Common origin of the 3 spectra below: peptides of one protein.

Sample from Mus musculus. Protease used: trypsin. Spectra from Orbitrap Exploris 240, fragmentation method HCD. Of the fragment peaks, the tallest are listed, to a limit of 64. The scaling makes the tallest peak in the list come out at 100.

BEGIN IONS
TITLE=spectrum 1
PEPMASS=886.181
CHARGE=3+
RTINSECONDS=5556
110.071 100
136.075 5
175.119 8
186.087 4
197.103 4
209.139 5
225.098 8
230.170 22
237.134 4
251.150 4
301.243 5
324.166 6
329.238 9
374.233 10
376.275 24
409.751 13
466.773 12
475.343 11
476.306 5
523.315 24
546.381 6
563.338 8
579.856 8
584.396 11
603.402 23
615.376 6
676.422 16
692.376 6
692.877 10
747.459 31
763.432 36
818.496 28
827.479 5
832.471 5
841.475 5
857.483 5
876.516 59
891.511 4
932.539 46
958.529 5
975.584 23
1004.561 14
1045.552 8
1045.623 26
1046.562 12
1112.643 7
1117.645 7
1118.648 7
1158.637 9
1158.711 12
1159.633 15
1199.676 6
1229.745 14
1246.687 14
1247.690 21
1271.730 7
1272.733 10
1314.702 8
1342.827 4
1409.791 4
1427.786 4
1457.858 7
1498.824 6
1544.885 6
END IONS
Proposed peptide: [+229.1629]-VFSLAANLIAIDSHVLC[+57.0215]GAVK[+229.1629] (near certain, 99%)
Matched peaks: 110.071 [Imm-H], 186.087 [AN internal], 197.103 [SH-CO internal], 209.139 [HV-CO internal], 225.098 [SH internal], 230.170 [whole tag], 237.134 [HV internal], 301.243 [a1+], 324.166 [SHV internal], 329.238 [b1+], 376.275 [y1+], 475.343 [y2+], 476.306 [b2+], 546.381 [y3+], 563.338 [b3+], 603.402 [y4+], 676.422 [b4+], 747.459 [b5+], 763.432 [y5+], 818.496 [b6+], 832.471 [b14-H2O++], 841.475 [b14++], 876.516 [y6+], 932.539 [b7+], 975.584 [y7+], 1045.623 [b8+], 1112.643 [y8+], 1158.711 [b9+], 1199.676 [y9+], 1229.745 [b10+], 1314.702 [y10+], 1342.827 [b11+], 1427.786 [y11+], 1457.858 [b12+], 1498.824 [y12+], 1544.885 [b13+]
Further peaks fit a co-eluting peptide: [+229.1629]-LLQYADALEHLLSTGQGVVLER, charge 3, m/z 885.49; its peaks: 175.119 [y1+], 584.396 [b3+], 857.483 [y8+], 958.529 [y9+], 1004.561 [b7+], 1117.645 [b8+], 1246.687 [b9+], 1271.730 [y12+]

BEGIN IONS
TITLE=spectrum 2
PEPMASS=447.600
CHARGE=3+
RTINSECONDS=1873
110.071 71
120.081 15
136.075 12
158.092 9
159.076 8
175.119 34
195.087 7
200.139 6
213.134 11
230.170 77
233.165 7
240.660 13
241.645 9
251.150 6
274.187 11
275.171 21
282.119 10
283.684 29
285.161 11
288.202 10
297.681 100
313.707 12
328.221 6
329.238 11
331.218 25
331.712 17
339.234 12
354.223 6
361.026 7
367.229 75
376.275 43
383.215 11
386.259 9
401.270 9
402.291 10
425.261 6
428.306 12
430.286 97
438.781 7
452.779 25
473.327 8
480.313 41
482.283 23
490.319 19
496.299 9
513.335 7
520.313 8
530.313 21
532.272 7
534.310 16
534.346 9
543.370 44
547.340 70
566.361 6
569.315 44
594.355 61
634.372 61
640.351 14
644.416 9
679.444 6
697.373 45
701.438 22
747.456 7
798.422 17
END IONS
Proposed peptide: [+229.1629]-TVLTGASGHLR (near certain, 99%)
Matched peaks: 110.071 [Imm-H], 158.092 [y1-NH3+], 175.119 [y1+], 213.134 [y3++], 230.170 [whole tag], 241.645 [y4++], 282.119 [SGH internal], 285.161 [y5++], 288.202 [y2+], 331.218 [b1+], 402.291 [a2+], 425.261 [y3+], 430.286 [b2+], 482.283 [y4+], 543.370 [b3+], 569.315 [y5+], 640.351 [y6+], 644.416 [b4+], 697.373 [y7+], 701.438 [b5+], 798.422 [y8+]
Further peaks fit a co-eluting peptide: [+229.1629]-HLNLSGNK[+229.1629], charge 3, m/z 447.61; its peaks: 376.275 [y1+], 480.313 [b2+], 490.319 [y2+], 547.340 [y3+], 594.355 [b3+], 634.372 [y4+], 747.456 [y5+]

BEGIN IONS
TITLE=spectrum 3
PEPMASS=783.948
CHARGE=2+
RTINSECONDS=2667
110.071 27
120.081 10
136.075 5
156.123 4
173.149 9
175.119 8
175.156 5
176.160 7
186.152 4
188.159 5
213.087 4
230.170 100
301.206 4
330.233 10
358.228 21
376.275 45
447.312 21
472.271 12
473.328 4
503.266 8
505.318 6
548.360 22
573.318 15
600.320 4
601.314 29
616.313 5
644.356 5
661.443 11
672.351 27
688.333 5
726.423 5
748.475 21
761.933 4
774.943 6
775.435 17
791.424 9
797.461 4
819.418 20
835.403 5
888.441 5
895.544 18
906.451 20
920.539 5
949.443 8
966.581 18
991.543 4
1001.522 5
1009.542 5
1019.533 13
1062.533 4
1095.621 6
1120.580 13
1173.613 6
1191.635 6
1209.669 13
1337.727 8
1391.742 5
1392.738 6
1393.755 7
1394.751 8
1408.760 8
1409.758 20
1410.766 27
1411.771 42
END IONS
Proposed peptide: [+229.1629]-QNEAFSLTAK[+229.1629] (near certain, 99%)
Matched peaks: 120.081 [Imm-F], 230.170 [whole tag], 330.233 [a1+], 358.228 [b1+], 376.275 [y1+], 447.312 [y2+], 472.271 [b2+], 548.360 [y3+], 573.318 [a3+], 601.314 [b3+], 644.356 [a4+], 661.443 [y4+], 672.351 [b4+], 748.475 [y5+], 774.943 [precursor-H2O++], 775.435 [precursor-NH3++], 791.424 [a5+], 819.418 [b5+], 888.441 [b6-H2O+], 895.544 [y6+], 906.451 [b6+], 966.581 [y7+], 991.543 [a7+], 1001.522 [b7-H2O+], 1019.533 [b7+], 1095.621 [y8+], 1120.580 [b8+], 1173.613 [b9-H2O+], 1209.669 [y9+]

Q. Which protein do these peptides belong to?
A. Complement C3 (C3, P01027).